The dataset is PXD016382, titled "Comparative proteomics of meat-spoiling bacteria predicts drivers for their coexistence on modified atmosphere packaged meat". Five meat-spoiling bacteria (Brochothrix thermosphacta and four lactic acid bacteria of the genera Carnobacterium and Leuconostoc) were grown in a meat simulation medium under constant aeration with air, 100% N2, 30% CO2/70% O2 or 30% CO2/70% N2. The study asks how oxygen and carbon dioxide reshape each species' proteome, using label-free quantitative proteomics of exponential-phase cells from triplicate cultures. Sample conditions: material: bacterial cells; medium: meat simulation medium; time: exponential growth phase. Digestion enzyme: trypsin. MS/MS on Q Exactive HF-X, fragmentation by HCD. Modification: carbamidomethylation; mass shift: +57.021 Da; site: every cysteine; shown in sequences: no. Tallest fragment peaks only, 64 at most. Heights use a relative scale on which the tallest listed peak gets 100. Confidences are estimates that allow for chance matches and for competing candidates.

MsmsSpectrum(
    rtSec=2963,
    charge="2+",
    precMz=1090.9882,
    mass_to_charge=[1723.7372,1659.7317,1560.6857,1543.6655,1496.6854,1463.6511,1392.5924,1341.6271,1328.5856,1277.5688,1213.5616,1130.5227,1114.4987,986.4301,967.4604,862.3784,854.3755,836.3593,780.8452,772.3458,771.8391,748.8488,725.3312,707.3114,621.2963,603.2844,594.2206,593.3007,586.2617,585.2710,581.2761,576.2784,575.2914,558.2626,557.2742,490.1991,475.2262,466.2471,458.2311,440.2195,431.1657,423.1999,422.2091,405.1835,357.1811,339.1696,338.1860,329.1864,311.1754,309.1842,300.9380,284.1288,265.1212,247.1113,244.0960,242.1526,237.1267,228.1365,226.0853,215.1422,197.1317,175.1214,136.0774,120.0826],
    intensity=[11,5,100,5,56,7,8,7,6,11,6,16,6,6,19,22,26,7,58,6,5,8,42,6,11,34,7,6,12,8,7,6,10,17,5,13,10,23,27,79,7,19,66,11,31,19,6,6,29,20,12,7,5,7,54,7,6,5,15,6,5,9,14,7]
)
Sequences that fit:
#1 ENLTYPADM[+15.9949]YLEGSDQYR [0.99]
Modifications: oxidation on M9; Chemical formula: C94H137N23O35S; Error: +11.5 ppm; Cleavages seen: 14 of 17; Organism: Carnobacterium maltaromaticum; Measured neutral mass: 2179.962 Da
Interpreted peaks: {"136.08": "immonium Y", "175.12": "y1", "197.13": "int LT-H2O", "215.14": "int LT", "226.09": "b2-H2O", "228.14": "int NL", "237.13": "int TY-CO", "244.10": "b2", "247.11": "int TY-H2O", "265.12": "int TY", "284.13": "int PAD", "329.19": "a3", "338.19": "y2", "339.17": "b3-H2O", "357.18": "b3", "431.17": "int PADM[+15.9949]", "440.22": "b4-H2O", "458.23": "b4", "466.25": "y3", "581.28": "y4", "593.30": "a5", "603.28": "b5-H2O", "621.30": "b5", "707.31": "int PADM[+15.9949]YL", "725.33": "y6", "748.85": "y13-CH4SO 2+", "771.84": "y13-H2O 2+", "772.35": "y13-H2O 2+ isotope", "780.85": "y13 2+", "836.36": "y7-H2O", "854.38": "y7", "862.38": "y14 2+", "967.46": "y8", "1130.52": "y9", "1213.56": "y10-CH4SO", "1277.57": "y10", "1328.59": "y11-CH4SO", "1392.59": "y11", "1496.69": "y13-CH4SO", "1543.67": "y13-NH3", "1560.69": "y13", "1723.74": "y14"}